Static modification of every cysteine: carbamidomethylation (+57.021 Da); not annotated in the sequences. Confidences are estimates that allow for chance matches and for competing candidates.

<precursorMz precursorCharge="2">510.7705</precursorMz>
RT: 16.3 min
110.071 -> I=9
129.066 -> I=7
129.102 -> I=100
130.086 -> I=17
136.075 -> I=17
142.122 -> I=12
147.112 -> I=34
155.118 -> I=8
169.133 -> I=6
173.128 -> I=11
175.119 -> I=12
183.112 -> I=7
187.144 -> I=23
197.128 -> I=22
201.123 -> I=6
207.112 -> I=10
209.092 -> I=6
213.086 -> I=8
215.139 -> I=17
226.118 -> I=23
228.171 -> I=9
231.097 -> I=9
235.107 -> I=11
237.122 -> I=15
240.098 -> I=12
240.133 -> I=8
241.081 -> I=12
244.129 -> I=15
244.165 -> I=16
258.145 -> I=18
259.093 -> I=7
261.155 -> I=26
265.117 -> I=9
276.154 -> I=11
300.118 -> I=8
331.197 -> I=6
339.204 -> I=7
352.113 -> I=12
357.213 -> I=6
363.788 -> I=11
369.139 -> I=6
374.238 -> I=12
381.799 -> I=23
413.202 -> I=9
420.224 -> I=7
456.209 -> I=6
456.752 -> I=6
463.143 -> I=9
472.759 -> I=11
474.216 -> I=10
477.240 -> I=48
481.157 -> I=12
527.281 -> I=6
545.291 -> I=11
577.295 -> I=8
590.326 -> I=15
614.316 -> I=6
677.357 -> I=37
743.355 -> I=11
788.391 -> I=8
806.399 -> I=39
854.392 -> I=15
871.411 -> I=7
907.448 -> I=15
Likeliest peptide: LTESLGSASR, probability 99%
Modifications: none; Intensity explained: 30%; Bonds covered: 7 of 9; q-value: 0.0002; Neutral mass: 1019.526 Da; Residues the ladder does not order: S7-S9
Annotated peaks:
| m/z | ion |
|---|---|
| 175.119 | y1+ |
| 187.144 | a2+ |
| 197.128 | b2-H2O+ |
| 215.139 | b2+ |
| 240.133 | int(SLG-H2O) |
| 258.145 | int(SLG) |
| 413.202 | b4-H2O+ |
| 420.224 | y4+ |
| 477.240 | y5+ |
| 590.326 | y6+ |
| 677.357 | y7+ |
| 788.391 | y8-H2O+ |
| 806.399 | y8+ |
| 907.448 | y9+ |

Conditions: Proteins were subjected to digestion with trypsin. Tandem mass spectra were obtained on Q Exactive by means of HCD fragmentation.